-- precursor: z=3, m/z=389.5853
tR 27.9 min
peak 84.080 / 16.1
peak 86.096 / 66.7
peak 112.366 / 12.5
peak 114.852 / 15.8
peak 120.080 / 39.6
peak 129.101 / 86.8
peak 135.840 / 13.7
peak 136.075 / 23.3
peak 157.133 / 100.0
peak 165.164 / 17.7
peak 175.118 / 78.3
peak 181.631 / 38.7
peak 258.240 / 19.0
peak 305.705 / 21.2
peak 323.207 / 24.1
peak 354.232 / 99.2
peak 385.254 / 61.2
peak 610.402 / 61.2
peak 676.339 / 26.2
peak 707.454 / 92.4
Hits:
1. AIFKPPKPIR (confidence 90%)
Modifications: none | Elemental formula: C57H95N15O11 | Error: +0.4 ppm | Share of listed intensity explained: 72% | Cleavages seen: 4 of 9 | Neutral mass: 1165.734 Da
What each peak is:
imm. K-NH3: 84.08
imm. L/I: 86.10
imm. F: 120.08
a(2): 157.13
y(1): 175.12
y(5)++: 305.71
int. KPP: 323.21
y(6)++: 354.23
y(3): 385.25
y(5): 610.40
y(6): 707.45

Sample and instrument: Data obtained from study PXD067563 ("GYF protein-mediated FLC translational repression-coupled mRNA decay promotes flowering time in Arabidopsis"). Species sampled: Arabidopsis thaliana. The sample: material: seedlings; time: 1 week old; genotype: wild type; treatment: GFP-Trap pull-down; extract: GFP-Trap immunoprecipitate, on-bead digest. Enzymatic digestion was performed using trypsin. Precursors were fragmented using HCD; instrument: Orbitrap Eclipse.